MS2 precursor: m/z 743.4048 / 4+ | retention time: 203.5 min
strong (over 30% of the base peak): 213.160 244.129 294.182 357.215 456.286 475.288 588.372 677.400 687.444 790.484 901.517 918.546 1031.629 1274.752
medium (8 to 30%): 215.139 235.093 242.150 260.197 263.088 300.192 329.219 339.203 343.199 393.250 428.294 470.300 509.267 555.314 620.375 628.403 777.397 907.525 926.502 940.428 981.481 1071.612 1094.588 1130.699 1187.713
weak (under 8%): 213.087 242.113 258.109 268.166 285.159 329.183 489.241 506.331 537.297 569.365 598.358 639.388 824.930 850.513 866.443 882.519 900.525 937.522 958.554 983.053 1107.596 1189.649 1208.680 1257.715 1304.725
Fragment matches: 213.16 is internal VI; 242.15 is internal LQ; 244.13 is internal SGV; 258.11 is internal EQ; 268.17 is internal GIP; 285.16 is internal LGN; 294.18 is y2; 300.19 is internal VIS; 339.20 is y6 2+; 357.22 is internal VISG; 393.25 is y3; 506.33 is y4; 620.38 is y5; 677.40 is y6; 790.48 is y7; 901.52 is y8-NH3; 918.55 is y8; 1031.63 is y9; 1130.70 is y10; 1187.71 is y11; 1257.72 is y12-NH3; 1274.75 is y12
Best candidate: MGIPEEEQMGLLRVISGVLQLGNIVFK (90%)
Modified residues: none
Calculated mass: 2969.6082 Da
Mass error: -6.1 ppm
Bond coverage: 11 of 26
Protein: Myosin-9 (MYH9, P35579)
Taxon: Homo sapiens
Neutral mass: 2969.590 Da
Order taken from the database: M1-I15, F26-K27

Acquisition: Organism of origin: Homo sapiens. Experimental condition: material: colon mucosa biopsy; clinical group: rheumatoid arthritis, gastrointestinal healthy; method: label-free LC-MS/MS, Q Exactive Plus, positive DDA. Fragmentation: HCD.